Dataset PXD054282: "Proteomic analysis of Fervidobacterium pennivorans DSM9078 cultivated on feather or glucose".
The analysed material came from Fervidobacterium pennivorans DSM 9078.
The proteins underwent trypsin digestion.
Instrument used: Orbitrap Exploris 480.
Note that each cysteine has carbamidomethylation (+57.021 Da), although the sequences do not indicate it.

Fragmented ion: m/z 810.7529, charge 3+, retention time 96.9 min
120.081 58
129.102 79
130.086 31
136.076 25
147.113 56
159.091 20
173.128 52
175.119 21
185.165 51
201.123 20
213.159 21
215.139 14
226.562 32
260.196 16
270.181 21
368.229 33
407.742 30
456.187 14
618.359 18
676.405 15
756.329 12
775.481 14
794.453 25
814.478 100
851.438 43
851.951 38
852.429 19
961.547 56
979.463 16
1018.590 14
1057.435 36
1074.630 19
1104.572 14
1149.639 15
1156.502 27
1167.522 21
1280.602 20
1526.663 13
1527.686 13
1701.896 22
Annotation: imm F (120.081) | imm W (159.091) | a_2 (173.128) | y_1 (175.119) | b_2 (201.123) | a_3 (270.181) | y_7^2 (407.742) | PGWD internal (456.187) | y_5 (618.359) | y_7 (814.478) | y_8 (961.547) | y_9 (1074.630)
First choice: TVPGWDQATWDVIFPVSEKVR
Assignment confidence: 0.90
Modifications: none
Formula: C113H168N28O32
Theoretical neutral mass: 2429.2379 Da
Error: -0.4 ppm
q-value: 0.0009
Residues the ladder does not order: T1-V2, P3-V12, P15-V16, S17-V20